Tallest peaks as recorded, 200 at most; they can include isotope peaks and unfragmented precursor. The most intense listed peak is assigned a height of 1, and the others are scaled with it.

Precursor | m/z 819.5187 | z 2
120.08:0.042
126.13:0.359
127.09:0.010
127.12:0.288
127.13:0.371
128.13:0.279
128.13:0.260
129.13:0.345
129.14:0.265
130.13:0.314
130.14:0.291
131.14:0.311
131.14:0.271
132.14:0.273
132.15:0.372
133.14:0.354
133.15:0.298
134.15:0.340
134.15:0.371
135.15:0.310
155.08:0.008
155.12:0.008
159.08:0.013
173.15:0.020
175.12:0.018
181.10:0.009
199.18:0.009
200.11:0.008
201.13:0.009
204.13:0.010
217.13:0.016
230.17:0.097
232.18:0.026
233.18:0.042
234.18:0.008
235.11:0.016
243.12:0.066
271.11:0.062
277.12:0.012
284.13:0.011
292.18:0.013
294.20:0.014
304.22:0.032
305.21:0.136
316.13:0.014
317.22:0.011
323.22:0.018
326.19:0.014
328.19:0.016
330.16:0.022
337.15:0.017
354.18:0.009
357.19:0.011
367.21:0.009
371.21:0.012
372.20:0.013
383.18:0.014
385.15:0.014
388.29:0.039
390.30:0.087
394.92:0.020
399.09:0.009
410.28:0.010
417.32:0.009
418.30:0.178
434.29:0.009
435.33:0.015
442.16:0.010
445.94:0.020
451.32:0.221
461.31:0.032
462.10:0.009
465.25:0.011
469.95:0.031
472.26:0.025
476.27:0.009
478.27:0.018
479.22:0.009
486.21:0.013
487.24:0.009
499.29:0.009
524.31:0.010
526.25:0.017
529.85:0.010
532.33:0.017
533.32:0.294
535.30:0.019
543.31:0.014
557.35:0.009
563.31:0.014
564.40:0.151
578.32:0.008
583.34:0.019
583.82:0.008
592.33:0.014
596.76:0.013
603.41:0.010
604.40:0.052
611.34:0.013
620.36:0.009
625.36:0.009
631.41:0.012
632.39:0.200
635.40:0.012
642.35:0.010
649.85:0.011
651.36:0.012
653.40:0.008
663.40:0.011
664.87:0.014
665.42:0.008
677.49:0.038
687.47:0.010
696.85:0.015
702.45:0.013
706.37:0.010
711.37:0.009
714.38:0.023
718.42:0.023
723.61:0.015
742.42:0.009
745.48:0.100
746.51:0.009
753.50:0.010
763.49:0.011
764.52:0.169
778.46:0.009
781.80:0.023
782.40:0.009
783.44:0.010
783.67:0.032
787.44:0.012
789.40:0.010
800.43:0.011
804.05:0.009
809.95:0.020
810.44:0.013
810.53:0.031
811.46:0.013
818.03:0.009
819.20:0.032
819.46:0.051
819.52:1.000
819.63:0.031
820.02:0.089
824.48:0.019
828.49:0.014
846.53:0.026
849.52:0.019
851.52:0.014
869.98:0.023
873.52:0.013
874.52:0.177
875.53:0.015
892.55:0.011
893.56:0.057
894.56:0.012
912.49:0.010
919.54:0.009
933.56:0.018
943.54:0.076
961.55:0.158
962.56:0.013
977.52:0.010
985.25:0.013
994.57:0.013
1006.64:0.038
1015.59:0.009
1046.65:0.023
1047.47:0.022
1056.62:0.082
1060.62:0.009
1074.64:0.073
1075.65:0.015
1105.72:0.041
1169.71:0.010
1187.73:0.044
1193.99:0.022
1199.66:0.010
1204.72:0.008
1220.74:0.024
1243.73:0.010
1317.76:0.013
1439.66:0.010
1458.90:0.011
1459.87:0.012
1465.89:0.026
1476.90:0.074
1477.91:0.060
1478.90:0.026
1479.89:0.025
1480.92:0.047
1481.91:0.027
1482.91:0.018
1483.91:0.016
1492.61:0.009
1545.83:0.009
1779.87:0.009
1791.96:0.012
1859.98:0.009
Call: (+304.21)-LDVLESLIK(+304.21)
Probability correct: 99%
Modifications: a TMTpro tag on the N-terminus and a TMTpro tag on K9; Error: -2.0 ppm; Matched intensity: 79%; Bonds covered: 8 of 8; Protein match: Dystonin (DST, Q03001); Residues: 4879-4887; Organism: Homo sapiens; Measured neutral mass: 1637.023 Da; Stretches of unproven order: none
Interpreted peaks:
* 451.32 = y1
* 564.40 = y2
* 677.49 = y3
* 764.52 = y4
* 893.56 = y5
* 1006.64 = y6
* 1105.72 = y7
* 1220.74 = y8
* 418.30 = b1
* 533.32 = b2
* 632.39 = b3
* 745.48 = b4
* 874.52 = b5
* 961.55 = b6
* 1074.64 = b7
* 1187.73 = b8
* 746.51 = y4-H2O
* 943.54 = b6-H2O
* 1056.62 = b7-H2O
* 1169.71 = b8-H2O
* 390.30 = a1
* 604.40 = a3
* 846.53 = a5
* 933.56 = a6
* 1046.65 = a7
* 819.52 = precursor++
* 201.13 = internal SL
* 330.16 = internal LES
* 305.21 = intact tag
* 126.13 = reporter ion
* 127.12 = reporter ion
* 127.13 = reporter ion
* 128.13 = reporter ion
* 128.13 = reporter ion
* 129.13 = reporter ion
* 129.14 = reporter ion
* 130.13 = reporter ion
* 130.14 = reporter ion
* 131.14 = reporter ion
* 131.14 = reporter ion
* 132.14 = reporter ion
* 132.15 = reporter ion
* 133.14 = reporter ion
* 133.15 = reporter ion
* 134.15 = reporter ion
* 134.15 = reporter ion
* 135.15 = reporter ion
* 820.02 = precursor++ isotope
* 875.53 = b5 isotope
* 894.56 = y5 isotope
* 962.56 = b6 isotope
* 1075.65 = b7 isotope

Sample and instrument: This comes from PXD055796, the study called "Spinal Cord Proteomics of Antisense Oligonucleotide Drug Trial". Sample source (organism): Homo sapiens. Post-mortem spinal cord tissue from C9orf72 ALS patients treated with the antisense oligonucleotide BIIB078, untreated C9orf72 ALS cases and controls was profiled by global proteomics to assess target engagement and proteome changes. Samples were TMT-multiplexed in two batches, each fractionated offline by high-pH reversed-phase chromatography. Protein cleavage by trypsin. Acquired on Orbitrap Astral with HCD.